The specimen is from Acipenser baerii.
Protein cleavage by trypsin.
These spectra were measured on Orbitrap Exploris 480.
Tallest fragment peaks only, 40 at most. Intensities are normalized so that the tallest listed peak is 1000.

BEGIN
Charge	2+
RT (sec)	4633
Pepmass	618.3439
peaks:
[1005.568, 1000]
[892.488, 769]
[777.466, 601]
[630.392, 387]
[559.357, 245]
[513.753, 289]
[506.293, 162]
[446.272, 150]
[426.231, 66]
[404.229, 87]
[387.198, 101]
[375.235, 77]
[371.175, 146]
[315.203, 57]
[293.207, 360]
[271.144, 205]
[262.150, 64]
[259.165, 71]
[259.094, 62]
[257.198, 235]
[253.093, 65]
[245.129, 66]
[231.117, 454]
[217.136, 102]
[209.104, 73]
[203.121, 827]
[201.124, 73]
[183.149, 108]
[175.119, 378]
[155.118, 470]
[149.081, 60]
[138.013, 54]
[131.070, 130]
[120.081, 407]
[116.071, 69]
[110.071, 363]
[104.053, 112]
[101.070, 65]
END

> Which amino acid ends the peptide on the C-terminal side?
Arginine (R).

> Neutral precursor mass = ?
1234.673 Da = 2 × (m/z − 1.00728).

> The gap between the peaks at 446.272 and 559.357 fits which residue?
Taking the difference yields 113.085, in agreement with leucine or isoleucine (L/I), residue mass 113.084.

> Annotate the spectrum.
y1 +R: 175.119
y2 +S: 262.150
y3 +I: 375.235
y4 +A: 446.272
y5 +L: 559.357
y6 +A: 630.392
y7 +F: 777.466
y8 +D: 892.488
y9 +L: 1005.568
b2 +VM: 231.117
y2-NH3: 245.129
a2: 203.121
int. IS: 201.124
imm M: 104.053
imm F: 120.081

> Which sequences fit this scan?
VMLDFALAISR
Certainty: confident, 99%

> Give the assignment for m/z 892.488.
Peak at m/z 892.488, assigned y8: the last 8 residues (DFALAISR), charge 1+.

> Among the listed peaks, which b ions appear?
b2.

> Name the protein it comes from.
Carboxymuconolactone decarboxylase-like domain-containing protein (EOD39_11425, A0A444UNS5, Acipenser ruthenus), residues 173 to 183 (not unique: other genes encoding it, 1).